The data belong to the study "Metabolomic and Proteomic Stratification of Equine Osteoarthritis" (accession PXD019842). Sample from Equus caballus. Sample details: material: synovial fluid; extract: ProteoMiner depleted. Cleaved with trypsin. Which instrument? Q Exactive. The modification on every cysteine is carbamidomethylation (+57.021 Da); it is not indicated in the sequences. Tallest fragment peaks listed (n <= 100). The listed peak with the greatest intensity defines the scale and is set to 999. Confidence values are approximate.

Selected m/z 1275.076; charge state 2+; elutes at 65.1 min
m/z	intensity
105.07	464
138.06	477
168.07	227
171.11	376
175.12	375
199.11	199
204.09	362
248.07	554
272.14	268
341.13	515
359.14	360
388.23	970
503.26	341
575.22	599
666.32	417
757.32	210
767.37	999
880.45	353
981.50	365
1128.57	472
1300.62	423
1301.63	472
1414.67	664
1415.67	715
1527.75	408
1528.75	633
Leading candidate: SCPTCTDSLLNGDFTITYDVNR - 0.99
PTMs: only the fixed ones
Monoisotopic mass: 2548.1210 Da
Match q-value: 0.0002
What each peak is: 171.11 = internal PT-CO, 175.12 = y1, 199.11 = internal PT, 248.07 = b2, 272.14 = y2-NH3, 341.13 = internal CPT-H2O, 359.14 = internal CPT, 388.23 = y3, 503.26 = y4, 575.22 = internal PTCTD, 666.32 = y5, 767.37 = y6, 880.45 = y7, 981.50 = y8, 1128.57 = y9, 1300.62 = y11, 1301.63 = y11 iso1, 1414.67 = y12, 1415.67 = y12 iso1, 1527.75 = y13, 1528.75 = y13 iso1